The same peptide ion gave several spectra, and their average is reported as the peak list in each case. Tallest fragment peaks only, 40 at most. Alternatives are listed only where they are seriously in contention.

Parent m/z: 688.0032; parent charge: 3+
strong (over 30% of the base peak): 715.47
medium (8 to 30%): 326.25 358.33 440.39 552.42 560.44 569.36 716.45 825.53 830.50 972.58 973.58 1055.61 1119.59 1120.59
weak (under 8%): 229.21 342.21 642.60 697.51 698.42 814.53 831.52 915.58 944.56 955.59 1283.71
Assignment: FPGLHVYTGM[Oxidation]IDPEVNEK
Chance of being right: 0.90
Next best: none
Mods: oxidation on M10; Formula: C93H140N22O29S; Theoretical neutral mass: 2060.9877 Da; Bonds covered: 8 of 17; Order not fixed by the main ion series: F1-H5, P13-K18
Fragment assignments:
ion	m/z
b6++	326.25
y6++	358.33
b5	552.42
b10++	560.44
y6	715.47
y6 M+1	716.45
b7	814.53
y7	830.50
y7 M+1	831.52
b8	915.58
a9	944.56
b9	972.58
b9 M+1	973.58
b10	1119.59
b10 M+1	1120.59

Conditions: Taxonomy: Zea mays. Method used for fragmentation: HCD. Fragment m/z values are accurate only to about 0.5.